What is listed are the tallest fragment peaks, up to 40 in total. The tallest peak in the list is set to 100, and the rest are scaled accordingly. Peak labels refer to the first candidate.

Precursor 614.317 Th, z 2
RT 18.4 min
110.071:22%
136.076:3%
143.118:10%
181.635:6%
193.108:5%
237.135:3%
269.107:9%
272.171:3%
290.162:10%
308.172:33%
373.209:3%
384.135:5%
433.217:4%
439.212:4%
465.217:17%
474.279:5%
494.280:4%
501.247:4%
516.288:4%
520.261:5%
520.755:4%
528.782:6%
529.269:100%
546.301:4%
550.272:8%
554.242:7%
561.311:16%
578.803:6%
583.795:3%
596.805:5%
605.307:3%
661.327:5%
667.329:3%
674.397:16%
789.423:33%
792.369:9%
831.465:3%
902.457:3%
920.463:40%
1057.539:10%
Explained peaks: 110.071 H immonium; 143.118 a2; 237.135 internal-VH; 269.107 internal-HM; 290.162 b3-H2O; 308.172 b3; 384.135 internal-HMD; 439.212 b4; 474.279 y4; 520.261 y9-H2O++; 520.755 y9-NH3++; 529.269 y9++; 554.242 b5; 561.311 y5; 578.803 y10++; 605.307 parent-H2O++; 667.329 b6; 674.397 y6; 789.423 y7; 902.457 y8-H2O; 920.463 y8; 1057.539 y9
Call: AVHMDISGNRK - 0.99
Monoisotopic mass: 1226.6190 Da
Explained intensity: 79%
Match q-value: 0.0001
Observed mass: 1226.619 Da
Cleavage: one end was not made by the enzyme
Order not fixed by the main ion series: G8-K11

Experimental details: organism=Arabidopsis thaliana. Cleaved with trypsin. Acquisition: HCD on Orbitrap Fusion.